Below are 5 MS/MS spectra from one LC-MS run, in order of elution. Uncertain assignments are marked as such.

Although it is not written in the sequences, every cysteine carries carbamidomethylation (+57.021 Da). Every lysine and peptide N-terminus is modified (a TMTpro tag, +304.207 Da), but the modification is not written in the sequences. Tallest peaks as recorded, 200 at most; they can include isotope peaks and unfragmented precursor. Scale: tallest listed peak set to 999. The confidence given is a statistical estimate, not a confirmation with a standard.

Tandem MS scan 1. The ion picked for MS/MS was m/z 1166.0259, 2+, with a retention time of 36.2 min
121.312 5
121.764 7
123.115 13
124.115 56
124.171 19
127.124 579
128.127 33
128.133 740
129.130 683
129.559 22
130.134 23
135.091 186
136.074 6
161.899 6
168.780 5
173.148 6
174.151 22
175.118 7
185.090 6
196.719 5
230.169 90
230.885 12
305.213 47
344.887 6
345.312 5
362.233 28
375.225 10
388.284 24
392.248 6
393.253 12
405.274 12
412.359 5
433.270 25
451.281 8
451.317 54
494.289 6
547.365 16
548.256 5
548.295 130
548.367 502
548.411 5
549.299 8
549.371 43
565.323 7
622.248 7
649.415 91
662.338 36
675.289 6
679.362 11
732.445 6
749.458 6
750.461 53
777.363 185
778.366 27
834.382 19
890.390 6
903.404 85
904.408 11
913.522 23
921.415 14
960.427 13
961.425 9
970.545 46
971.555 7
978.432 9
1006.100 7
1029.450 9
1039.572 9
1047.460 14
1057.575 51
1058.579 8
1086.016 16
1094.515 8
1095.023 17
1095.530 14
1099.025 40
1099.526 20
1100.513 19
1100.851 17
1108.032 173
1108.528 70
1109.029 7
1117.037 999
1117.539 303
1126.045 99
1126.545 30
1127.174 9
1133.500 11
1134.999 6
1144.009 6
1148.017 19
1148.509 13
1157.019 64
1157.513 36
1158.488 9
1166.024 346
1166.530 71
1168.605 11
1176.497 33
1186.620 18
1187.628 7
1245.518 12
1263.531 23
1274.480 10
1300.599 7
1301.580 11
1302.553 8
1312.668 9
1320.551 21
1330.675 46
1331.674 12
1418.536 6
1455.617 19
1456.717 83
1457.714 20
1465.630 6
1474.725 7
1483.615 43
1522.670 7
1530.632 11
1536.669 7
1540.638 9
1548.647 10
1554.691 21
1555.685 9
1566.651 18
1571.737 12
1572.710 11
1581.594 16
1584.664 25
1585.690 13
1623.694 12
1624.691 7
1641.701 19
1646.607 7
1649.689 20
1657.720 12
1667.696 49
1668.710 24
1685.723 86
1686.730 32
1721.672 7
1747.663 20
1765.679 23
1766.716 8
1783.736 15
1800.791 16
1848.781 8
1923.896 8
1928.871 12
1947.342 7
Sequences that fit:
1. GADNDGS(+79.97)GSESGYTTPK	65%
2. GADNDGSGS(+79.97)ESGYTTPK	30%
Positional isomers that this scan does not fully resolve.
Ion assignments (first sequence):
reporter	127.12
reporter	128.13
reporter	128.13
reporter	129.13
reporter	130.13
imm Y	136.07
whole tag	305.21
b(1)	362.23
a(2)	405.27
b(2)	433.27
y(1)	451.32
b(3)	548.30
y(2)	548.37
b(3) M+1	549.30
y(2) M+1	549.37
y(3)	649.42
b(4)	662.34
y(4)-18	732.45
y(4)	750.46
b(5)	777.36
b(5) M+1	778.37
b(6)	834.38
b(7)-98	903.40
b(7)-98 M+1	904.41
y(5)	913.52
b(8)-98	960.43
b(8)-98 M+1	961.43
y(6)	970.55
y(6) M+1	971.56
y(7)-18	1039.57
b(9)-98	1047.46
y(7)	1057.58
y(7) M+1	1058.58
parent-98^2	1117.04
parent-98^2 M+1	1117.54
parent-18^2	1157.02
parent-18^2 M+1	1157.51
parent^2	1166.02
parent^2 M+1	1166.53
y(8)-18	1168.61
b(10)-98	1176.50
y(8)	1186.62
y(8) M+1	1187.63
b(11)-98	1263.53
b(10)	1274.48
y(10)-18	1312.67
b(12)-98	1320.55
y(10)	1330.68
y(10) M+1	1331.67
b(12)	1418.54
y(12)-98	1456.72
y(12)-98 M+1	1457.71
b(13)-98	1483.62
y(12)-18	1536.67
y(12)	1554.69
y(12) M+1	1555.69
y(13)-98	1571.74
b(13)	1581.59
b(14)-98	1584.66
b(15)-98	1685.72
b(15)-98 M+1	1686.73
b(15)-18	1765.68
y(14)-17	1766.72
y(15)-98	1800.79

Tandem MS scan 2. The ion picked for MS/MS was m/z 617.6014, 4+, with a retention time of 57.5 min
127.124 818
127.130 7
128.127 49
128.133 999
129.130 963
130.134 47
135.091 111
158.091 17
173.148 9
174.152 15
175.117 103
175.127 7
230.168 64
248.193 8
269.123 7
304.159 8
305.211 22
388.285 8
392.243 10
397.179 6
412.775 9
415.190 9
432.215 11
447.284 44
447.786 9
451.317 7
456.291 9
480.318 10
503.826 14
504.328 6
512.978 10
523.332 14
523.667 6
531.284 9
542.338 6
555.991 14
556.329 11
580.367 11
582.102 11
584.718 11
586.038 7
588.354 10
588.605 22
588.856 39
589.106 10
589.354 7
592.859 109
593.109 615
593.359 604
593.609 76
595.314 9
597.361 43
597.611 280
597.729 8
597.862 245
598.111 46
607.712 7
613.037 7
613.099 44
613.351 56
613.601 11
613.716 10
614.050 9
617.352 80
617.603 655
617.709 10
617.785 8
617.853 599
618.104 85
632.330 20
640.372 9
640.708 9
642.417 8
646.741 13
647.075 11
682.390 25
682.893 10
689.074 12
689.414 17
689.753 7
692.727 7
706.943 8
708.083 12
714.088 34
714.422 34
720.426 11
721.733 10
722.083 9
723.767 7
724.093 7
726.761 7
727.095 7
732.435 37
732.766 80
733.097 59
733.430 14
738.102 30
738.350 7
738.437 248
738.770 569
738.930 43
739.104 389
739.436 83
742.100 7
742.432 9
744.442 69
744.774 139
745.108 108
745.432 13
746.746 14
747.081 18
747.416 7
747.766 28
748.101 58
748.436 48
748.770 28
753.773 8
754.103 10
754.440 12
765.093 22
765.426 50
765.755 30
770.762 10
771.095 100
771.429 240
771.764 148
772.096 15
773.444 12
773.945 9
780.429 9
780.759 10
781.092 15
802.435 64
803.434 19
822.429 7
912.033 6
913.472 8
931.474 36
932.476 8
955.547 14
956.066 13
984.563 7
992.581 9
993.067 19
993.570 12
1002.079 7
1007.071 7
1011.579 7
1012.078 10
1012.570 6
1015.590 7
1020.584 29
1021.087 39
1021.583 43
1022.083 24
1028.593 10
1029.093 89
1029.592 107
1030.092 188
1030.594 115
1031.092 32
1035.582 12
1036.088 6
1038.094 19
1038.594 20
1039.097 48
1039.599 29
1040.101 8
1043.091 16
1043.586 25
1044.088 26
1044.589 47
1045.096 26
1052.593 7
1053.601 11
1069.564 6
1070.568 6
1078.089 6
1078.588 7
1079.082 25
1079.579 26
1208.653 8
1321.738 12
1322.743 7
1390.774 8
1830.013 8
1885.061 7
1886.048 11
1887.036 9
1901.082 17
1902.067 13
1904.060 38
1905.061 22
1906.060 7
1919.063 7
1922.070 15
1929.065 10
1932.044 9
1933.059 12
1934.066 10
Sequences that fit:
1. SKS(+79.97)LKEGLTVQER	99%
PTMs: phosphorylation on S3
Chemical formula: C86[13C]21H187N22[15N]6O34P
Precursor mass error: -10.7 ppm
Share of listed intensity explained: 53%
Cleavages seen: 10 of 12
Order not shown by the fragments: S3-L4, G7-L8
Ion assignments:
reporter	127.12
reporter	127.13
reporter	128.13
reporter	128.13
reporter	129.13
reporter	130.13
y(1)-17	158.09
y(1)	175.12
y(2)	304.16
whole tag	305.21
b(1)	392.24
b(2)^2	412.78
y(3)-17	415.19
y(3)	432.22
b(3)-98^2	447.28
b(3)-98^2 M+1	447.79
b(4)-98^2	503.83
b(4)-98^2 M+1	504.33
b(5)^3	512.98
y(4)	531.28
b(6)^3	555.99
b(6)^3 M+1	556.33
parent-98^4	593.11
parent-98^4 M+1	593.36
parent-98^4 M+2	593.61
parent-18^4	613.10
parent-17^4	613.35
parent-17^4 M+1	613.60
parent^4	617.60
parent^4 M+1	617.85
parent^4 M+2	618.10
y(5)	632.33
y(9)^2	682.39
y(9)^2 M+1	682.89
y(12)^3	692.73
b(11)^3	722.08
b(12)^3	765.09
b(12)^3 M+1	765.43
b(12)^3 M+2	765.76
y(11)-98^2	773.44
y(11)-98^2 M+1	773.95
y(7)	802.44
y(7) M+1	803.43
y(11)^2	822.43
y(8)-18	913.47
y(8)	931.47
y(8) M+1	932.48

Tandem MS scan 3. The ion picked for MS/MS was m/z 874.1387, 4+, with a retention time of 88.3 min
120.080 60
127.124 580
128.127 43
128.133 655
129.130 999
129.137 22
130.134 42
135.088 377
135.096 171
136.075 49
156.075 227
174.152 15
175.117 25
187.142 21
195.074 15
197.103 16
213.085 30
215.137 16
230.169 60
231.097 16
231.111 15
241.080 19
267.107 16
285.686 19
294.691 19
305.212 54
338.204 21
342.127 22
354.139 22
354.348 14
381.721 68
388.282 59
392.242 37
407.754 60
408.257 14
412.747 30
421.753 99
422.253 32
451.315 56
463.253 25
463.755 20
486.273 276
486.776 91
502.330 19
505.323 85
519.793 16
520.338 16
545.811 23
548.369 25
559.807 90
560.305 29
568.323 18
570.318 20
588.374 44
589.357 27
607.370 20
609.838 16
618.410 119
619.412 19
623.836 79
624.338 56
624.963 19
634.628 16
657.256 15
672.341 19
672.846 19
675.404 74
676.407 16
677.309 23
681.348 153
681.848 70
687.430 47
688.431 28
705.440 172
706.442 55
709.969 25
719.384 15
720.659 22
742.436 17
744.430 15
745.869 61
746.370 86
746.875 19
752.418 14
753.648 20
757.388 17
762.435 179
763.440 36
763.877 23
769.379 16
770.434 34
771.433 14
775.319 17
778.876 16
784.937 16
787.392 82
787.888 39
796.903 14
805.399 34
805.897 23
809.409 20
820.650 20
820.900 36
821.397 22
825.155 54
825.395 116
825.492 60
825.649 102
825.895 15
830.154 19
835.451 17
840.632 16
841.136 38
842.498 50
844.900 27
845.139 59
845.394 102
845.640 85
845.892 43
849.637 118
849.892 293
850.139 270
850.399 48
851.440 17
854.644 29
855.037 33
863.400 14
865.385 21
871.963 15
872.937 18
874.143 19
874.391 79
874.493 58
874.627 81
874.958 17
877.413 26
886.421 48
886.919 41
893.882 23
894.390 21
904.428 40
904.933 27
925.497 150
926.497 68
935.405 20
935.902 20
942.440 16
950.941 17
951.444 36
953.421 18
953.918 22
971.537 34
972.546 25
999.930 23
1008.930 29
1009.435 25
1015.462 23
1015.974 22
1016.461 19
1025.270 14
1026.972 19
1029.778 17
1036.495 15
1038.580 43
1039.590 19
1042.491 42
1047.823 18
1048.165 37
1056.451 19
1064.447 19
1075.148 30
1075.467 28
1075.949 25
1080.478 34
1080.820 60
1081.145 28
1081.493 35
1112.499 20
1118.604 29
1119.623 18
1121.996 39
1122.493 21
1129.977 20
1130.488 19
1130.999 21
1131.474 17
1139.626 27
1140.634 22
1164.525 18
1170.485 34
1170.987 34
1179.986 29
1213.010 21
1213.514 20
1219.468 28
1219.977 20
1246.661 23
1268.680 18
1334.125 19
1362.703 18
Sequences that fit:
1. SLLSHEFQDET(+79.97)DT(+79.97)EEETLYSSKH	99%
PTMs: phosphorylation on T11 and phosphorylation on T13
Chemical formula: C132[13C]14H225N31[15N]4O59P2
Precursor mass error: -7.2 ppm
Share of listed intensity explained: 65%
Cleavages seen: 19 of 22
Order not shown by the fragments: T11-D12
Ion assignments:
imm F	120.08
reporter	127.12
reporter	128.13
reporter	128.13
reporter	129.13
reporter	129.14
reporter	130.13
imm Y	136.08
y(1)	156.08
TL-28 internal	187.14
ET-18 internal	213.09
TL internal	215.14
ET internal	231.10
HE internal	267.11
y(2)^2	294.69
whole tag	305.21
y(3)^2	338.20
SHE internal	354.14
y(4)^2	381.72
b(1)	392.24
b(5)-18^2	412.75
b(5)^2	421.75
b(5)^2 M+1	422.25
y(5)^2	463.25
y(5)^2 M+1	463.76
b(6)^2	486.27
b(6)^2 M+1	486.78
b(2)	505.32
y(6)^2	519.79
SK internal	520.34
b(7)^2	559.81
b(7)^2 M+1	560.31
y(7)^2	570.32
y(2)	588.37
SSK-18 internal	589.36
SSK internal	607.37
b(3)	618.41
b(3) M+1	619.41
b(8)^2	623.84
b(8)^2 M+1	624.34
b(9)-18^2	672.34
b(9)-18^2 M+1	672.85
y(3)	675.40
y(3) M+1	676.41
b(9)^2	681.35
b(9)^2 M+1	681.85
b(4)-18	687.43
b(4)-18 M+1	688.43
b(4)	705.44
b(4) M+1	706.44
y(4)-18	744.43
b(10)^2	745.87
b(10)^2 M+1	746.37
b(10)^2 M+2	746.88
y(4)	762.44
y(4) M+1	763.44
y(10)^2	763.88
YSSK internal	770.43
YSSK internal M+1	771.43
b(11)-98^2	787.39
b(11)-98^2 M+1	787.89
y(11)-98^2	805.40
y(11)-98^2 M+1	805.90
b(5)	842.50
b(12)-98^2	844.90
parent-98^4	849.64
parent-98^4 M+1	849.89
parent-98^4 M+2	850.14
b(12)^2	893.88
b(12)^2 M+1	894.39
y(5)	925.50
y(5) M+1	926.50
b(13)-98^2	935.41
b(13)-98^2 M+1	935.90
y(13)-98^2	953.42
y(13)-98^2 M+1	953.92
b(6)	971.54
b(6) M+1	972.55
b(14)-98^2	999.93
y(6)	1038.58
y(6) M+1	1039.59
b(15)-98^2	1064.45
b(7)	1118.60
y(7)	1139.63
y(7) M+1	1140.63
y(17)-98^2	1213.01
y(17)-98^2 M+1	1213.51
b(17)-18^2	1219.47
b(17)-18^2 M+1	1219.98
b(8)	1246.66

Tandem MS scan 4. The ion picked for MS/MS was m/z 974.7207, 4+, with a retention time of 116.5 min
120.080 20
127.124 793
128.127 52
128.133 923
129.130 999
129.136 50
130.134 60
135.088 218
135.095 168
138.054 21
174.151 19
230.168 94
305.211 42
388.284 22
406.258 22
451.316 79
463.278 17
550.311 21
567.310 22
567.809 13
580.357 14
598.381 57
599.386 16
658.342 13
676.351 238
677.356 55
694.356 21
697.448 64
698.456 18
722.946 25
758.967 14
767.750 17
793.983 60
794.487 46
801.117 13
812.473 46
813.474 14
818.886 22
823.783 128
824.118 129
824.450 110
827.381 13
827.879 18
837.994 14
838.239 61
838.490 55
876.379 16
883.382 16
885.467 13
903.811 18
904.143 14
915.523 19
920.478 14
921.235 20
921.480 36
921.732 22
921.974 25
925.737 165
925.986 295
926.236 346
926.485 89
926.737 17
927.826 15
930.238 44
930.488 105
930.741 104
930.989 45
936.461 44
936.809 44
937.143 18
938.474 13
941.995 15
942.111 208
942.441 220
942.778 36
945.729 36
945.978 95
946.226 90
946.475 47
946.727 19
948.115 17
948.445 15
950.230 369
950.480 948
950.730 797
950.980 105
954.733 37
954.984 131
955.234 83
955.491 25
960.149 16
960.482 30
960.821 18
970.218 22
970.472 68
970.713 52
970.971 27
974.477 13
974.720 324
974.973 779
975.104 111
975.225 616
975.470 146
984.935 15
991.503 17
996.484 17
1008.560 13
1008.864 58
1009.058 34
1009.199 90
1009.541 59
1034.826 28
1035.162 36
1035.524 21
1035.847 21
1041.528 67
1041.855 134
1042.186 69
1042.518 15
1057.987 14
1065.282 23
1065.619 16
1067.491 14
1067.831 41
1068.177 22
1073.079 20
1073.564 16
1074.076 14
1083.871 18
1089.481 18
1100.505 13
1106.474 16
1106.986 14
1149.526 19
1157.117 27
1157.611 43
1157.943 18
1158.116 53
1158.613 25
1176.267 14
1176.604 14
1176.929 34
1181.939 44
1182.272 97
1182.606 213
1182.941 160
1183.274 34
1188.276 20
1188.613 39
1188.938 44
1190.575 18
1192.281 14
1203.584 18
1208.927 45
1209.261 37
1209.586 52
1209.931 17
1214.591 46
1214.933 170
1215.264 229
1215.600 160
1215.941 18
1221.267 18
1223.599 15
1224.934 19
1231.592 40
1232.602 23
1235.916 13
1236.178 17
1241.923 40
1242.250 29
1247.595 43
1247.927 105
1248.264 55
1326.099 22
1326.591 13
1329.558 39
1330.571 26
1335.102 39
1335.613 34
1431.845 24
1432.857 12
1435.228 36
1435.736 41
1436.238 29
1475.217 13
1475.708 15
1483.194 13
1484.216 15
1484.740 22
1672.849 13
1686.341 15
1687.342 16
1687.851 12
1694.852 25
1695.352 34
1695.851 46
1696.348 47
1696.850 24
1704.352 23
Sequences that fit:
1. TGSGS(+79.97)PFAGNS(+79.97)PAREGEQDAASLKDVFK	98%
PTMs: phosphorylation on S5 and phosphorylation on S11
Chemical formula: C144[13C]21H264N38[15N]6O59P2
Precursor mass error: -12.2 ppm
Share of listed intensity explained: 56%
Cleavages seen: 17 of 27
Order not shown by the fragments: G4-S5, P6-F7, G9-S11, P12-A13, G16-E17, Q18-D19, S22-K24
Ion assignments:
imm F	120.08
reporter	127.12
reporter	128.13
reporter	128.13
reporter	129.13
reporter	129.14
reporter	130.13
whole tag	305.21
b(1)	406.26
y(1)	451.32
b(2)	463.28
b(3)	550.31
y(2)	598.38
y(2) M+1	599.39
b(5)-98	676.35
b(5)-98 M+1	677.36
y(3)	697.45
y(3) M+1	698.46
y(7)^2	722.95
y(15)^3	767.75
y(9)^2	793.98
y(9)^2 M+1	794.49
y(4)	812.47
y(4) M+1	813.47
y(17)^3	823.78
y(17)^3 M+1	824.12
y(17)^3 M+2	824.45
b(14)-98^2	827.38
b(14)-98^2 M+1	827.88
y(11)^2	915.52
b(7)-98	920.48
y(20)^3	936.46
parent-98^4	950.23
parent-98^4 M+1	950.48
parent-98^4 M+2	950.73
parent-98^4 M+3	950.98
y(21)^3	960.15
y(21)^3 M+1	960.48
y(21)^3 M+2	960.82
parent-18^4	970.22
parent-17^4	970.47
parent^4	974.72
parent^4 M+1	974.97
parent^4 M+2	975.23
parent^4 M+3	975.47
b(17)-98^2	984.94
b(8)-98	991.50
y(13)^2	1008.56
y(23)^3	1041.53
y(23)^3 M+1	1041.86
y(23)^3 M+2	1042.19
y(23)^3 M+3	1042.52
y(14)^2	1073.08
b(8)	1089.48
b(19)-98^2	1106.47
b(11)-98	1329.56
b(11)-98 M+1	1330.57

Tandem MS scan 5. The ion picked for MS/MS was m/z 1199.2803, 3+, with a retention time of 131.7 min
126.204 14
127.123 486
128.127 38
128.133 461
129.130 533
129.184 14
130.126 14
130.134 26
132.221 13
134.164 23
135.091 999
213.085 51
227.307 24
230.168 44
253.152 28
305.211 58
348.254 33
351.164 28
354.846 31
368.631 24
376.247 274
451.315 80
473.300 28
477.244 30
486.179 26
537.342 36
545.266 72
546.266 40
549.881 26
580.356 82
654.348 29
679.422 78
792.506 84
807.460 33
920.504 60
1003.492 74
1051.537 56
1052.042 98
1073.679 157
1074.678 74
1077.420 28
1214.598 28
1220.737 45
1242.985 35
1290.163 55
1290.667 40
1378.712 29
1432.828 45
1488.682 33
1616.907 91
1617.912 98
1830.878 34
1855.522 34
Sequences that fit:
1. APPPPSS(+79.97)PPPGGAPDGSEPSPDFPALLVEK	70%
2. APPPPS(+79.97)SPPPGGAPDGSEPSPDFPALLVEK	20%
Positional isomers that this scan does not fully resolve.
Ion assignments (first sequence):
reporter	127.12
reporter	128.13
reporter	128.13
reporter	129.13
reporter	130.13
PD internal	213.09
whole tag	305.21
a(1)	348.25
b(1)	376.25
y(1)	451.32
b(2)	473.30
PPPGGA internal	477.24
PDGSE internal	486.18
y(7)^2	537.34
y(2)	580.36
y(3)	679.42
y(4)	792.51
b(7)-98	920.50
y(17)^2	1051.54
y(17)^2 M+1	1052.04
y(7)	1073.68
y(7) M+1	1074.68
y(8)	1220.74
y(10)	1432.83
y(12)	1616.91
y(12) M+1	1617.91

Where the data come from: Species listed for the study: Homo sapiens and Bos taurus. Sample conditions: strain: Expi293; material: cell line tryptic peptides; treatment: pooled quench conditions; extract: phosphopeptide enriched (Zr IMAC); pooled channels: Tris, hydroxylamine, methylamine quench. Proteins were digested with trypsin. The instrument was Orbitrap Ascend, and the fragmentation method was HCD.